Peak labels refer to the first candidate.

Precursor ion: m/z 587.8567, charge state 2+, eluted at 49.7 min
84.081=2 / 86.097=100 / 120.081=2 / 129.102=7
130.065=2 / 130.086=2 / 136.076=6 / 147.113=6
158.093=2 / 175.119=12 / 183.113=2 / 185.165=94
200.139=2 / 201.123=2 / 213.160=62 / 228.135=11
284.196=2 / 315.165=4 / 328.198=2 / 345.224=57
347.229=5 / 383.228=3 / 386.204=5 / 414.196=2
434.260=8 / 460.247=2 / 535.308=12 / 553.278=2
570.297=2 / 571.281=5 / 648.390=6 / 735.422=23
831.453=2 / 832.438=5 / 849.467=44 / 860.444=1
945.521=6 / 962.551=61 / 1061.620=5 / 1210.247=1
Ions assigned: 86.097 [imm. L/I]; 185.165 [a(2)]; 213.160 [b(2)]; 962.551 [y(9)]; 849.467 [y(8)]; 735.422 [y(7)]; 535.308 [y(5)]; 228.135 [int IN]; 434.260 [y(4)]; 129.102 [y(1)-H2O]; 648.390 [y(6)]; 945.521 [y(9)-NH3]; 147.113 [y(1)]; 1061.620 [y(10)]; 832.438 [y(8)-NH3]; 347.229 [y(3)]; 315.165 [int INS]; 84.081 [imm. K-NH3]; 200.139 [int IN-CO]; 130.086 [y(1)-NH3]; 201.123 [int SL]; 831.453 [y(8)-H2O]; 183.113 [int SL-H2O]
Match: LVINSLTSSLK
Confidence in the match: 0.99
Elemental formula: C52H95N13O17
Calculated monoisotopic mass: 1173.6969 Da
Explained intensity: 81%
Bonds covered: 9 of 10
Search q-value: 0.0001
Species: Saccharomyces cerevisiae
Precursor neutral mass: 1173.699 Da
Residues whose order the peaks leave open: S9-L10

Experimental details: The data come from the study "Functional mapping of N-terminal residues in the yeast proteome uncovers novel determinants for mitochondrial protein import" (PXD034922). Sample from Saccharomyces cerevisiae. The sample: strain: BY4741; material: cells; genotype: NAT3-protein A tagged; treatment: bait Nat3p (NatB); extract: IgG affinity purification of translating ribosomes (sel-TRAP). The digest was prepared with trypsin. Run on Q Exactive, fragmented with HCD.